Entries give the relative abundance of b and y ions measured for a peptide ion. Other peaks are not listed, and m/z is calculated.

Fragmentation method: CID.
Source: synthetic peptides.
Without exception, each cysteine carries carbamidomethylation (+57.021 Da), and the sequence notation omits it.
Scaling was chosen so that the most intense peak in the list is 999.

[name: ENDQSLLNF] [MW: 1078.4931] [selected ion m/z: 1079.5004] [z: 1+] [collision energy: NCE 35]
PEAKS
359.120(44) = b3
393.213(55) = y3
487.178(99) = b4
506.297(132) = y4
574.210(88) = b5
593.329(132) = y5
687.294(549) = b6
721.388(165) = y6
800.378(933) = b7
836.415(88) = y7
914.421(999) = b8

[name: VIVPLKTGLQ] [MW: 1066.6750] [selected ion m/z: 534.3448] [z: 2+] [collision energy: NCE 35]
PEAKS
213.160(270) = b2
312.228(290) = b3
378.734(210) = y7^2
428.269(440) = y8^2
522.365(10) = b5
546.325(10) = y5
659.409(10) = y6
756.461(999) = y7
855.530(210) = y8
921.613(30) = b9

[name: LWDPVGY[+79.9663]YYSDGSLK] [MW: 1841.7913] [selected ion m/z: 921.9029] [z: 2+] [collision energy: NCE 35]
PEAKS
300.171(60) = b2
385.190(30) = y7^2
404.250(60) = y4
415.198(230) = b3
466.722(20) = y8^2
512.250(50) = b4
519.277(60) = y5
588.236(20) = y9^2
606.309(90) = y6
611.319(150) = b5
616.747(60) = y10^2
666.281(70) = y11^2
668.340(100) = b6
714.808(999) = y12^2
769.373(170) = y7
772.321(559) = y13^2
865.361(430) = y14^2
911.370(200) = b7
932.436(260) = y8
1074.433(120) = b8
1175.466(180) = y9
1232.487(529) = y10
1237.497(110) = b9
1324.529(50) = b10
1331.556(40) = y11
1428.608(719) = y12
1439.556(20) = b11
1543.635(310) = y13
1583.609(40) = b13
1696.693(20) = b14

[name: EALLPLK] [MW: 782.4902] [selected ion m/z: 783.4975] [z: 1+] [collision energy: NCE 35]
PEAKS
260.197(30) = y2
314.171(60) = b3
357.250(999) = y3
427.255(30) = b4
470.334(130) = y4
524.308(60) = b5
583.418(60) = y5
637.392(50) = b6
654.455(80) = y6

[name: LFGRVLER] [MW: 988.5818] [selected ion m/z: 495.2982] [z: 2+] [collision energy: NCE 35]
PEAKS
175.119(620) = y1
261.160(91) = b2
287.179(30) = b5^2
304.162(91) = y2
336.711(45) = y5^2
343.721(45) = b6^2
365.222(121) = y6^2
408.242(30) = b7^2
417.246(166) = y3
438.756(182) = y7^2
474.282(333) = b4
516.314(242) = y4
573.351(91) = b5
686.435(197) = b6
729.437(45) = y6
815.477(999) = b7
876.505(15) = y7

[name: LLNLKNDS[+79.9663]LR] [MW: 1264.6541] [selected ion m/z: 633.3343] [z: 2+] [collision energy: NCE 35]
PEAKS
227.175(250) = b2
288.203(519) = y2
291.702(20) = b5^2
341.218(270) = b3
342.639(80) = y5^2
348.724(30) = b6^2
406.687(20) = y6^2
454.302(220) = b4
455.201(280) = y3
463.229(120) = y7^2
489.736(30) = b8^2
520.250(450) = y8^2
546.278(70) = b9^2
570.228(310) = y4
576.792(999) = y9^2
582.397(210) = b5
684.271(250) = y5
696.440(80) = b6
811.467(280) = b7
812.366(290) = y6
925.450(140) = y7
978.466(70) = b8
1039.493(90) = y8
1091.550(70) = b9

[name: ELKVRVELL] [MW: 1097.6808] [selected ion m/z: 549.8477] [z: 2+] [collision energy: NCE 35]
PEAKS
245.186(285) = y2
363.237(143) = b6^2
428.784(571) = y7^2
470.297(285) = b4
484.300(714) = b8^2
485.326(999) = y8^2
629.398(285) = y5
728.466(428) = y6
854.509(143) = b7
856.561(143) = y7

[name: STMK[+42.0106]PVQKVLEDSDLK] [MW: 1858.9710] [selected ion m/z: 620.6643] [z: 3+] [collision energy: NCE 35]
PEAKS
189.087(40) = b2
260.197(180) = y2
320.127(30) = b3
375.224(10) = y3
410.208(30) = y7^2
459.743(20) = y8^2
462.256(80) = y4
471.758(130) = b8^2
490.233(160) = b4
521.292(210) = b9^2
523.790(40) = y9^2
577.283(250) = y5
577.834(100) = b10^2
587.286(30) = b5
637.354(20) = y11^2
642.355(70) = b11^2
685.880(619) = y12^2
686.354(350) = b6
699.869(20) = b12^2
706.325(290) = y6
743.385(30) = b13^2
770.933(679) = y13^2
800.898(190) = b14^2
814.413(60) = b7
819.409(330) = y7
836.453(999) = y14^2
857.440(30) = b15^2
886.977(10) = y15^2
918.478(40) = y8
942.508(30) = b8
1041.576(30) = b9
1046.573(20) = y9

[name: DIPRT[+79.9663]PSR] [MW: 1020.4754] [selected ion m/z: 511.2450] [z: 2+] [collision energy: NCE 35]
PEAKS
175.119(60) = y1
229.118(20) = b2
262.151(30) = y2
348.663(230) = y5^2
359.204(689) = y3
397.189(999) = y6^2
424.189(10) = b7^2
453.731(869) = y7^2
482.272(50) = b4
540.218(10) = y4
663.286(190) = b5
696.319(30) = y5
760.339(20) = b6
793.372(90) = y6
847.371(20) = b7

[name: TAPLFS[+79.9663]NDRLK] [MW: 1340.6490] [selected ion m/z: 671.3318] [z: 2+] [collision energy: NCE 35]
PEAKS
270.145(10) = b3
416.298(90) = y3
530.297(30) = b5
531.325(10) = y4
536.763(849) = y8^2
585.289(999) = y9^2
620.808(10) = y10^2
645.368(50) = y5
697.296(10) = b6
812.366(40) = y6
926.366(20) = b8
959.435(30) = y7
1072.519(10) = y8
1082.467(20) = b9
1169.571(20) = y9
1195.551(20) = b10

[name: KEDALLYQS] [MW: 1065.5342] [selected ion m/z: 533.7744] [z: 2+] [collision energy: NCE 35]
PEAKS
234.108(130) = y2
373.172(20) = b3
397.172(370) = y3
417.224(320) = b7^2
444.209(70) = b4
481.253(739) = b8^2
510.256(330) = y4
557.293(490) = b5
623.340(60) = y5
670.377(999) = b6
694.377(10) = y6
809.404(10) = y7
833.440(450) = b7
961.499(140) = b8

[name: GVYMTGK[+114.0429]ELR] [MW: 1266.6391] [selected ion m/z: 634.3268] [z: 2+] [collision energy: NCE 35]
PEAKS
288.203(200) = y2
320.160(340) = b3
409.230(70) = y6^2
417.246(220) = y3
451.201(60) = b4
474.750(190) = y7^2
490.729(10) = b8^2
547.271(470) = b9^2
552.249(170) = b5
556.282(869) = y8^2
605.816(90) = y9^2
609.270(40) = b6
659.383(140) = y4
716.405(819) = y5
817.453(999) = y6
851.408(110) = b7
948.493(400) = y7
980.451(100) = b8
1093.535(150) = b9
1111.556(120) = y8

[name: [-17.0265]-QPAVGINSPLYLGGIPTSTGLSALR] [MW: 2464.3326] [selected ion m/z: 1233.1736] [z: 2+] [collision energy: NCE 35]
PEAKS
436.219(20) = b5
446.272(10) = y4
549.303(30) = b6
616.378(20) = y6
663.346(10) = b7
717.425(20) = y7
750.378(90) = b8
804.457(30) = y8
858.488(50) = y17^2
959.026(20) = y19^2
960.515(60) = b10
1002.558(999) = y10
1015.568(10) = y20^2
1044.078(50) = y21^2
1093.613(50) = y22^2
1115.642(40) = y11
1123.578(90) = b11
1129.131(30) = y23^2
1172.663(50) = y12
1236.662(60) = b12
1293.684(30) = b13
1342.769(110) = y14
1350.705(70) = b14
1463.789(410) = b15
1505.832(70) = y15
1715.969(50) = y17
1803.001(20) = y18
1917.044(20) = y19

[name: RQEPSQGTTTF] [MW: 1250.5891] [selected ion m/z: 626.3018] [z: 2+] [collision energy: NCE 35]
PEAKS
267.134(326) = y2
285.167(65) = b2
368.182(109) = y3
414.210(565) = b3
442.715(87) = b8^2
469.229(22) = y4
493.239(43) = b9^2
511.262(43) = b4
526.251(999) = y5
543.762(869) = b10^2
598.294(174) = b5
654.309(130) = y6
726.353(369) = b6
783.374(87) = b7
838.394(500) = y8
884.422(391) = b8
967.437(87) = y9
985.470(500) = b9
1086.517(87) = b10